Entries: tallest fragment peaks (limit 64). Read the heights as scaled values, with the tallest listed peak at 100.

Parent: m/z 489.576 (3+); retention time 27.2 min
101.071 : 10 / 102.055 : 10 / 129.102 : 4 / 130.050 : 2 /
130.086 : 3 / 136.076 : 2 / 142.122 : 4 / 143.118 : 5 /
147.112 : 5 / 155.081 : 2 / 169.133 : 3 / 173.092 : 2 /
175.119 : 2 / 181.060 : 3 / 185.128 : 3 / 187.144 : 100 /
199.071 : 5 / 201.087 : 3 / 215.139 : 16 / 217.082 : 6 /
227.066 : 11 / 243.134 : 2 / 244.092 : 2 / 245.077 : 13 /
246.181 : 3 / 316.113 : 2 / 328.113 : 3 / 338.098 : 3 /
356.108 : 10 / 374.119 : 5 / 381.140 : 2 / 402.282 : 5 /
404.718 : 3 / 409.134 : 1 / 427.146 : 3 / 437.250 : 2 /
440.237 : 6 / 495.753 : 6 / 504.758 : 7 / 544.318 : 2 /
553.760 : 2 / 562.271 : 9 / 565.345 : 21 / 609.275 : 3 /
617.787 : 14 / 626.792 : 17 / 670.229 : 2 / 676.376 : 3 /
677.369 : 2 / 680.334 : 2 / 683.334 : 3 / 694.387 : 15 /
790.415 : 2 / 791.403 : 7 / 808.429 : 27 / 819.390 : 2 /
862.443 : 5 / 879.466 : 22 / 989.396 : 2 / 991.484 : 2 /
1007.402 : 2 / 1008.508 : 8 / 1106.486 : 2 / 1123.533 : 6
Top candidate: TLEDQ(+0.98)ANEYRVK
Reliability: confident
PTMs: deamidation on Q5 | Molecular formula: C62H99N17O24 | Calculated monoisotopic mass: 1465.7049 Da | Explained intensity: 85% | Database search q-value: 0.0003 | Protein match: Myosin-6 (MYH6, P13533) | Observed mass: 1465.706 Da
Peak annotations: E immonium 102.055; y1-H2O 129.102; y1-NH3 130.086; Y immonium 136.076; y1 147.112; int(Q(+0.98)A-CO) 173.092; a2 187.144; int(Q(+0.98)A) 201.087; b2 215.139; int(ED-CO) 217.082; int(ED-H2O) 227.066; int(LE) 243.134; int(NE) 244.092; int(ED) 245.077; y2 246.181; int(DQ(+0.98)A) 316.113; int(EDQ(+0.98)-H2O) 356.108; int(EDQ(+0.98)) 374.119; y3 402.282; y6^2 404.718; y7^2 440.237; y8-H2O^2 495.753; y8^2 504.758; y9-NH3^2 553.760; y9^2 562.271; y4 565.345; y10-H2O^2 617.787; y10^2 626.792; y5-H2O 676.376; y11^2 683.334; y5 694.387; y6-H2O 790.415; y6-NH3 791.403; y6 808.429; y7-NH3 862.443; y7 879.466; y8-NH3 991.484; y8 1008.508; y9 1123.533

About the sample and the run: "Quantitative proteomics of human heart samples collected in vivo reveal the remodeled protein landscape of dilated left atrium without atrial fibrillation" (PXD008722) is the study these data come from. Taxonomy: Homo sapiens. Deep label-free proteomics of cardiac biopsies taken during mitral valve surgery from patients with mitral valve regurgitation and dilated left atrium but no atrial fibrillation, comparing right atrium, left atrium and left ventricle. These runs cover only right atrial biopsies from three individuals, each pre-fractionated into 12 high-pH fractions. Experimental condition: material: right atrium biopsy; clinical group: mitral valve regurgitation; fraction: 12. Digestion was done with trypsin. How were the spectra acquired? On Q Exactive, using HCD.